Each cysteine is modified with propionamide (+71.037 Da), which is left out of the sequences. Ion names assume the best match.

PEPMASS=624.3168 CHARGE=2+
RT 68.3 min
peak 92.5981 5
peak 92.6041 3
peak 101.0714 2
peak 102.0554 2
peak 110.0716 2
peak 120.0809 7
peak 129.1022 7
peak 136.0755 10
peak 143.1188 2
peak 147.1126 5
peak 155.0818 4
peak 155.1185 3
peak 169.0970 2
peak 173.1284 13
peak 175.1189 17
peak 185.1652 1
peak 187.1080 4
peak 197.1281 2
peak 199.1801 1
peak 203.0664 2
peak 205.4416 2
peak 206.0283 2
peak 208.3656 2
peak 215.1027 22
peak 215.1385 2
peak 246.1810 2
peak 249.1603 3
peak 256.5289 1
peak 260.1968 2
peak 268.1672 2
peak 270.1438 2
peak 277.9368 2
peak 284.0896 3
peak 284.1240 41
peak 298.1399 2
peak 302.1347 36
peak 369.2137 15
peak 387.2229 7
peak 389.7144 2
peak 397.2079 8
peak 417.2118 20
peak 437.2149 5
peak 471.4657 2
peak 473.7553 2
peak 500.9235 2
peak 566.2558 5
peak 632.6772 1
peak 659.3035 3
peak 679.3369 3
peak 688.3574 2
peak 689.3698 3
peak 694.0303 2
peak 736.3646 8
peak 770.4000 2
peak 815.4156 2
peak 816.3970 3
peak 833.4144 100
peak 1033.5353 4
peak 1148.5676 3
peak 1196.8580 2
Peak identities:
imm. E: 102.0554
imm. F: 120.0809
int(PG): 155.0818
y1: 175.1189
a2: 187.1080
int(DS): 203.0664
b2: 215.1027
int(IPG): 268.1672
b3-H2O: 284.1240
b3: 302.1347
b4-H2O: 397.2079
y7^2: 417.2118
y3: 437.2149
y8^2: 473.7553
y4: 566.2558
int(PGLEFD): 659.3035
y5: 679.3369
y6: 736.3646
y7-H2O: 815.4156
y7-NH3: 816.3970
y7: 833.4144
y9: 1033.5353
y10: 1148.5676
First choice: VDSIPGLEFDR (99%)
PTMs: none
Calculated mass: 1246.6194 Da
Cleavages seen: 9 of 10
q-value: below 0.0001

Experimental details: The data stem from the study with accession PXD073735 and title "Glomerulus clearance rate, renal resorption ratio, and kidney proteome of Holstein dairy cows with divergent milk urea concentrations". The sample material stems from Bos taurus. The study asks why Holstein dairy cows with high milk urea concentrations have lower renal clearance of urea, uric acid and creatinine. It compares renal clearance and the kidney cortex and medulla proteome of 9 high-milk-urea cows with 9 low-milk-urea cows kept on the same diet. Proteins were digested with trypsin. Measurements were performed with Q Exactive HF as the instrument.